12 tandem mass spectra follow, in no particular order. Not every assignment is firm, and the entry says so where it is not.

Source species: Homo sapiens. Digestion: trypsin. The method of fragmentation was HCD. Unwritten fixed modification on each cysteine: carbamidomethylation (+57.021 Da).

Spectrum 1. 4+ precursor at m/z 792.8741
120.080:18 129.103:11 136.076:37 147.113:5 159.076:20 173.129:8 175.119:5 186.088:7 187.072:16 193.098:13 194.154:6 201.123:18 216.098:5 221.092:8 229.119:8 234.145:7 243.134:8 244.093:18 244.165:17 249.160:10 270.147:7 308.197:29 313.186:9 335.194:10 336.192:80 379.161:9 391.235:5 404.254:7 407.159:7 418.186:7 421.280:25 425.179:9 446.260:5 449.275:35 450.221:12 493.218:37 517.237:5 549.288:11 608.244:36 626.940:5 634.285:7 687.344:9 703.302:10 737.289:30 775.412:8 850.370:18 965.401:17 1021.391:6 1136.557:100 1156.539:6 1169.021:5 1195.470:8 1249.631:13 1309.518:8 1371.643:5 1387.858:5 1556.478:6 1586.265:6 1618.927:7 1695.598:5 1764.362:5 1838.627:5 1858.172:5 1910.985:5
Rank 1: DAGYGGLSLSIEGPSKVDINTEDLEDGTCR
Posterior probability: 90%
Marked peaks:
- y1, 175.119
- y4, 493.218
- y5, 608.244
- y6, 737.289
- y7, 850.370
- y8, 965.401
- y11, 1309.518
- b2, 187.072
- b3, 244.093
- b4, 407.159
- b7, 634.285
- y3-H2O, 418.186
- b8-H2O, 703.302
- a2, 159.076
- a3, 216.098
- a4, 379.161
- internal-PSK, 313.186
- Y immonium, 136.076

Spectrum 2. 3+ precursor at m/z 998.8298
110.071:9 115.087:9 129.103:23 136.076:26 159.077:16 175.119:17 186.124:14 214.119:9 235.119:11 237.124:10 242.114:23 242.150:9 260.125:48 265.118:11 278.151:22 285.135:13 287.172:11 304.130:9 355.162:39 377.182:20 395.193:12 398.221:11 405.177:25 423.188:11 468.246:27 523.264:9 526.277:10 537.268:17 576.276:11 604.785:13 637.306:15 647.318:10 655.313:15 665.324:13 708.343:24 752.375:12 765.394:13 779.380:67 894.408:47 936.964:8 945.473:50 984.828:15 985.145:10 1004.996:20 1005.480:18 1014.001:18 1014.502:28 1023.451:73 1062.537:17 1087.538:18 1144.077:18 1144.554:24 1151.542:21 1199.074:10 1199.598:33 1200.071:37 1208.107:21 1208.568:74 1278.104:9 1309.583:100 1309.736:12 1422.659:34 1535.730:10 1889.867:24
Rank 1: TGTYR(cit)QLFHPEQLITGKEDAANNYAR
Posterior probability: 99%
Marked peaks:
- y1, 175.119
- y4, 523.264
- y5, 637.306
- y7, 779.380
- y8, 894.408
- y9, 1023.451
- y10, 1151.542
- y10^2, 576.276
- y11, 1208.568
- y11^2, 604.785
- y12^2, 655.313
- y17^2, 945.473
- y18^2, 1014.001
- y19^2, 1087.538
- y21^2, 1208.107
- b2, 159.077
- b3, 260.125
- b4, 423.188
- b20^2, 1144.077
- y17-NH3^2, 936.964
- y18-H2O^2, 1004.996
- y18-NH3^2, 1005.480
- y21-NH3^2, 1199.598
- b3-H2O, 242.114
- b4-H2O, 405.177
- a4, 395.193
- internal-GK, 186.124
- internal-HP, 235.119
- internal-TY-CO, 237.124
- internal-QL, 242.150
- internal-TY, 265.118
- internal-FH, 285.135
- internal-TGK, 287.172
- internal-PEQ, 355.162
- internal-LFH, 398.221
- internal-PEQL, 468.246
- internal-QLFH, 526.277
- H immonium, 110.071
- Y immonium, 136.076
- y18^2 M+1, 1014.502

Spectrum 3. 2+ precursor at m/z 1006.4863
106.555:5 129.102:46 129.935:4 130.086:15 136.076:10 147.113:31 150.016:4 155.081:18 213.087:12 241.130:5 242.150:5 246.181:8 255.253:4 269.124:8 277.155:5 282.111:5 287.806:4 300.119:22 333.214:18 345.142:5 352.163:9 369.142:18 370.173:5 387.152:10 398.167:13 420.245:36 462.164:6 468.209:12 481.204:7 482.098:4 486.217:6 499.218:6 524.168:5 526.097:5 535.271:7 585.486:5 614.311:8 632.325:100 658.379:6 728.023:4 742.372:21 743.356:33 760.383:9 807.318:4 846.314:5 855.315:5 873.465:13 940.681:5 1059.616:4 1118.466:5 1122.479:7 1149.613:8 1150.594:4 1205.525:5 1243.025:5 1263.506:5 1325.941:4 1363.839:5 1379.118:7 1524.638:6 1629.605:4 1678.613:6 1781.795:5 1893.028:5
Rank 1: (carb)-KGGETSEMYLIQPDSSVK
Posterior probability: 99%
Marked peaks:
- y1, 147.113
- y2, 246.181
- y3, 333.214
- y4, 420.245
- y5, 535.271
- y6, 632.325
- y7, 760.383
- y8, 873.465
- y10, 1149.613
- y1-H2O, 129.102
- y1-NH3, 130.086
- y6-H2O, 614.311
- y7-H2O, 742.372
- y7-NH3, 743.356
- b3-NH3, 269.124
- b4-NH3, 398.167
- b5-NH3, 499.218
- b10-NH3, 1122.479
- internal-PD, 213.087
- internal-IQ, 242.150
- internal-YL, 277.155
- internal-PDS-H2O, 282.111
- internal-PDS, 300.119
- internal-GGET, 345.142
- internal-PDSS, 387.152
- internal-PDSSV, 486.217
- Y immonium, 136.076

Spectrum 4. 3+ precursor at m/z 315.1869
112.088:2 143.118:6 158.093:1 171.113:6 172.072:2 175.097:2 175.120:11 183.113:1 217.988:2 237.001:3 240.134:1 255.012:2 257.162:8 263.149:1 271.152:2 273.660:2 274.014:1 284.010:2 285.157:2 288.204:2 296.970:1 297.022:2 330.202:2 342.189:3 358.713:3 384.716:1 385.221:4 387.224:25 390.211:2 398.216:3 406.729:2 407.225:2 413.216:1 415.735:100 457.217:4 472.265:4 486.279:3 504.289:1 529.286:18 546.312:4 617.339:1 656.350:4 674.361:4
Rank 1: LGGGLGGTRR
Posterior probability: 99%
Marked peaks:
- y1, 175.120
- y5, 546.312
- y5^2, 273.660
- y6^2, 330.202
- y7^2, 358.713
- y8^2, 387.224
- y9^2, 415.735
- b2, 171.113
- b4, 285.157
- b9^2, 385.221
- y1-NH3, 158.093
- y4-NH3, 472.265
- y5-NH3, 529.286
- y9-H2O^2, 406.729
- y9-NH3^2, 407.225
- a2, 143.118
- a4, 257.162
- internal-GGG, 172.072
- R-NH3 immonium, 112.088

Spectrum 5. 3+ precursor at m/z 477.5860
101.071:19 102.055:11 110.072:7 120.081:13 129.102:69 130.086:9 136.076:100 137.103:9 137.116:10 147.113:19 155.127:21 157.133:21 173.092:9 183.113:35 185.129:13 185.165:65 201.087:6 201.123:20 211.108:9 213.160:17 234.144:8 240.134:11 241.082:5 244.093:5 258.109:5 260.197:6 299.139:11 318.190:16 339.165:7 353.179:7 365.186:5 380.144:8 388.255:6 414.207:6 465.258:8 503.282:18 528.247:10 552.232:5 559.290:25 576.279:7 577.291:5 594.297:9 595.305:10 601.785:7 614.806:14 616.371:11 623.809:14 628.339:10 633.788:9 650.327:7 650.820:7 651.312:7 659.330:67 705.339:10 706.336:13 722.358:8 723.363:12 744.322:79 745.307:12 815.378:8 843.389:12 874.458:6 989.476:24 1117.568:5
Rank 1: IAEKDEELDQLK
Posterior probability: 50%
Alternatives: IAEKDEEIDQLK 50%
Marked peaks (first sequence):
- y1, 147.113
- y2, 260.197
- y3, 388.255
- y4, 503.282
- y5, 616.371
- y7, 874.458
- y8, 989.476
- y9, 1117.568
- y9^2, 559.290
- y10^2, 623.809
- y11^2, 659.330
- b2, 185.129
- b7, 815.378
- y1-H2O, 129.102
- y1-NH3, 130.086
- y10-H2O^2, 614.806
- y11-H2O^2, 650.327
- y11-NH3^2, 650.820
- a2, 157.133
- Q immonium, 101.071
- E immonium, 102.055

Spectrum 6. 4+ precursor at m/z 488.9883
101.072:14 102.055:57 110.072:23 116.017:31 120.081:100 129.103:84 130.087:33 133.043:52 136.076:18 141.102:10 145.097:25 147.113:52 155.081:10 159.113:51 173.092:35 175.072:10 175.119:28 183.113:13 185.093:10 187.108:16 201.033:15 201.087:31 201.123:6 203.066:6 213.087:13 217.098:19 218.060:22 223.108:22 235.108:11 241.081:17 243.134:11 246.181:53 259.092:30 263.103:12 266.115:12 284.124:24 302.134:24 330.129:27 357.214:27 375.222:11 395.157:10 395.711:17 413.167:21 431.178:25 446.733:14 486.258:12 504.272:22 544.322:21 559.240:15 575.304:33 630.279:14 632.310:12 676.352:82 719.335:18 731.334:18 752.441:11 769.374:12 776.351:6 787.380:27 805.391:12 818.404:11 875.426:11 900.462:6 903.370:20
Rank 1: KKMEDSVGCLETAEEVK
Posterior probability: 99%
Marked peaks:
- y1, 147.113
- y2, 246.181
- y3, 375.222
- y4, 504.272
- y5, 575.304
- y6, 676.352
- y7, 805.391
- b2^2, 129.103
- b3^3, 130.087
- b5, 632.310
- b6, 719.335
- b7, 818.404
- b8, 875.426
- y3-H2O, 357.214
- y4-H2O, 486.258
- y7-H2O, 787.380
- y8-H2O, 900.462
- internal-DSV-H2O, 284.124
- internal-DSV, 302.134
- internal-AEE, 330.129
- internal-EDSV, 431.178
- E immonium, 102.055
- C(cam) immonium, 133.043

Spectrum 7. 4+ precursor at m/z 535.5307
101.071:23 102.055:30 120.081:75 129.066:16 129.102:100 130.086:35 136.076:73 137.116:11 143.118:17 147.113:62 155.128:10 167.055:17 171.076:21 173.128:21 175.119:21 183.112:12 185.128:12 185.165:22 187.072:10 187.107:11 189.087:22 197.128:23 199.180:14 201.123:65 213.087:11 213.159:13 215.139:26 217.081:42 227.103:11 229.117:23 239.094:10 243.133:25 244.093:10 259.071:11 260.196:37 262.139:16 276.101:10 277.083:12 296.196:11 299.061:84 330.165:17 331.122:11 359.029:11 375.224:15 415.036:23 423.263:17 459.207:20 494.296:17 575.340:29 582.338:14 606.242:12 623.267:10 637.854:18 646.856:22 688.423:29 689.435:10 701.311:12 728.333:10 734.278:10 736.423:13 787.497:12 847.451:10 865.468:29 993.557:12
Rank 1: TDLEM(ox)QIEGLKEELAYLK
Posterior probability: 99%
Marked peaks:
- y1, 147.113
- y2, 260.196
- y3, 423.263
- y4, 494.296
- y6, 736.423
- y7, 865.468
- y8, 993.557
- y10^2, 582.338
- y11^2, 646.856
- b2, 217.081
- b3, 330.165
- b4, 459.207
- b5, 606.242
- y1-H2O, 129.102
- y1-NH3, 130.086
- y7-H2O, 847.451
- y11-H2O^2, 637.854
- a2, 189.087
- Q immonium, 101.071
- E immonium, 102.055
- Y immonium, 136.076

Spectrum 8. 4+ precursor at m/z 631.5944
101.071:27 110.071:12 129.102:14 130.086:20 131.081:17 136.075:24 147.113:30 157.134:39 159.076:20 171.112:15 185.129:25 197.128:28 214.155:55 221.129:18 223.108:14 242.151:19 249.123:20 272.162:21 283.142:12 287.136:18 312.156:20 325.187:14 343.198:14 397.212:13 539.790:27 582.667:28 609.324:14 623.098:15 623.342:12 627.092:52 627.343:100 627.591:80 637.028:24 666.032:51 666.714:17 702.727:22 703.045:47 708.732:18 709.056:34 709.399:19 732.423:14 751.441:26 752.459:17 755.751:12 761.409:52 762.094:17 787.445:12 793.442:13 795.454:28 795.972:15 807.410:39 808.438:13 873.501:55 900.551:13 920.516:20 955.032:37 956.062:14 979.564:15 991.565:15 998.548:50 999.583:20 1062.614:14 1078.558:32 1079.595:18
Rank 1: QLSAQSYGVTSSTARRILQSLEK
Posterior probability: 90%
Marked peaks:
- y1, 147.113
- y14^2, 795.454
- y16^2, 873.501
- y16^3, 582.667
- y17^2, 955.032
- y17^3, 637.028
- y18^2, 998.548
- y18^3, 666.032
- y21^3, 761.409
- b2, 242.151
- y1-H2O, 129.102
- y1-NH3, 130.086
- b3-NH3, 312.156
- a1, 101.071
- a2, 214.155
- prec-H2O^4, 627.092
- prec-NH3^4, 627.343
- internal-SA-CO, 131.081
- internal-SA, 159.076
- internal-LSA, 272.162
- internal-SAQ, 287.136
- Y immonium, 136.075
- prec-NH3^4 M+1, 627.591

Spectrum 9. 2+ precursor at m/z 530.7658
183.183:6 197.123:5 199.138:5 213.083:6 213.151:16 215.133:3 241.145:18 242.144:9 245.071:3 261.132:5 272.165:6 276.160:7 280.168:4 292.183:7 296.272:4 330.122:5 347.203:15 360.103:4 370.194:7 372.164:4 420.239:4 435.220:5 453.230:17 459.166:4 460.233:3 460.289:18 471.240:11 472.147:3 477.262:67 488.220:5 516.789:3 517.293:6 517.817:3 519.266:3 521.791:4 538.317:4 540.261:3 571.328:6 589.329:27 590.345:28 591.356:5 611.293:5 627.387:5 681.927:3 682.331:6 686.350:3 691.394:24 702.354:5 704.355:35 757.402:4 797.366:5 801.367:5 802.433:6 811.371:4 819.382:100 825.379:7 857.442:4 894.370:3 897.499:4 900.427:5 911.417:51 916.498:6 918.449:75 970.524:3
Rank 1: (carb)-VVDDELATR
Posterior probability: 99%
Marked peaks:
- y3, 347.203
- y4, 460.289
- y5, 589.329
- y6, 704.355
- y7, 819.382
- y8, 918.449
- y6-H2O, 686.350
- y7-H2O, 801.367
- internal-DDE, 360.103

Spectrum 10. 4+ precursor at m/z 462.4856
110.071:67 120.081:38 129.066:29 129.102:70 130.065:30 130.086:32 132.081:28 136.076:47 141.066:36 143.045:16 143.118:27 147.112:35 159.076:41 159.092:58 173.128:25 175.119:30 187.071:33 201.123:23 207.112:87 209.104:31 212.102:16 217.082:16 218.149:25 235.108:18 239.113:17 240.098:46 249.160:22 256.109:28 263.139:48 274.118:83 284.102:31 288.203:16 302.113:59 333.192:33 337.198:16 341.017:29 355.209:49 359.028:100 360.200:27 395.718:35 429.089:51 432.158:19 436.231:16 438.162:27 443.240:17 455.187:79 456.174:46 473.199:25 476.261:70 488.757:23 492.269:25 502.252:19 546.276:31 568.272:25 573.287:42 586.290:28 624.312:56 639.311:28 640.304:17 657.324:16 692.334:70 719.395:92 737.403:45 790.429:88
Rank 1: QQTDIAVN(deam)WAGGLHHAK
Posterior probability: 99%
Marked peaks:
- y1, 147.112
- y2, 218.149
- y3, 355.209
- y4, 492.269
- y7, 719.395
- y7^2, 360.200
- y8, 790.429
- y8^2, 395.718
- y9^2, 488.757
- y10^2, 546.276
- b4, 473.199
- b5, 586.290
- b6, 657.324
- y1-H2O, 129.102
- y1-NH3, 130.086
- y2-NH3, 201.123
- y3-H2O, 337.198
- b2-H2O, 239.113
- b2-NH3, 240.098
- b4-H2O, 455.187
- b4-NH3, 456.174
- b5-H2O, 568.272
- b6-H2O, 639.311
- b6-NH3, 640.304
- H immonium, 110.071
- W immonium, 159.092

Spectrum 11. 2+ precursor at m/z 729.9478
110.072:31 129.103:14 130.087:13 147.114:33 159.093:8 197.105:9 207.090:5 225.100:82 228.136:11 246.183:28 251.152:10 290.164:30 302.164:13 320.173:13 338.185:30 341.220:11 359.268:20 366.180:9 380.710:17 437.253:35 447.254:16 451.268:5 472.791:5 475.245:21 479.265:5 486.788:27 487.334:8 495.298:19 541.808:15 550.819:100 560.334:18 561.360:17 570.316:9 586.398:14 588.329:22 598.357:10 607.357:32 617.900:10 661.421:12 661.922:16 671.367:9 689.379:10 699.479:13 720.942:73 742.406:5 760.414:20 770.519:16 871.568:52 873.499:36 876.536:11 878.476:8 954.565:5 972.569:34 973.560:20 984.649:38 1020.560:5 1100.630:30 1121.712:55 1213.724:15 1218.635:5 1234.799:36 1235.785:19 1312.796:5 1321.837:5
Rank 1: HSLHLTALVQLVK
Posterior probability: 99%
Marked peaks:
- y1, 147.114
- y2, 246.183
- y3, 359.268
- y5, 586.398
- y6, 699.479
- y7, 770.519
- y8, 871.568
- y9, 984.649
- y10, 1121.712
- y10^2, 561.360
- y11, 1234.799
- y11^2, 617.900
- y12, 1321.837
- y12^2, 661.421
- b2, 225.100
- b3, 338.185
- b4, 475.245
- b5, 588.329
- b6, 689.379
- b7, 760.414
- b7^2, 380.710
- b8, 873.499
- b8^2, 437.253
- b9, 972.569
- b9^2, 486.788
- b10, 1100.630
- b10^2, 550.819
- b11, 1213.724
- b11^2, 607.357
- y1-H2O, 129.103
- y1-NH3, 130.087
- b2-H2O, 207.090
- b3-H2O, 320.173
- b5-H2O, 570.316
- b6-H2O, 671.367
- b7-H2O, 742.406
- b9-H2O, 954.565
- b10-H2O^2, 541.808
- b11-H2O^2, 598.357
- a2, 197.105
- a5, 560.334
- prec-H2O^2, 720.942
- internal-VQ, 228.136
- internal-LH, 251.152
- internal-LVQ, 341.220
- internal-SLHL, 451.268
- H immonium, 110.072
- y12^2 M+1, 661.922

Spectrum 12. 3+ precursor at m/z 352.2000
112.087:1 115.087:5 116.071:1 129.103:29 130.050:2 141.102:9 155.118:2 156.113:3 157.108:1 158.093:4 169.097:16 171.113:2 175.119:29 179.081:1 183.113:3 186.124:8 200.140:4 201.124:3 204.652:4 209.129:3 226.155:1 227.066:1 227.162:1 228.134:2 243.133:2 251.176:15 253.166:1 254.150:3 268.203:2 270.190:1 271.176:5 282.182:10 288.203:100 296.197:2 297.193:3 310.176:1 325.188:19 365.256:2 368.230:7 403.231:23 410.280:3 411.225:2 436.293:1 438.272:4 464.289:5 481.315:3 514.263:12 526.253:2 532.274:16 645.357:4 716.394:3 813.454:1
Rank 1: (ac)-AKPALEDLR
Posterior probability: 90%
Marked peaks:
- y1, 175.119
- y2, 288.203
- y3, 403.231
- y4, 532.274
- y5, 645.357
- y6, 716.394
- y7, 813.454
- y1-H2O, 157.108
- y1-NH3, 158.093
- y2-NH3, 271.176
- y4-H2O, 514.263
- internal-PA-CO, 141.102
- internal-PA, 169.097
- internal-KP, 226.155
- internal-LE, 243.133
- internal-PAL, 282.182
- internal-KPA, 297.193
- internal-KPAL, 410.280
- internal-PALE, 411.225
- internal-PALED, 526.253
- R-NH3 immonium, 112.087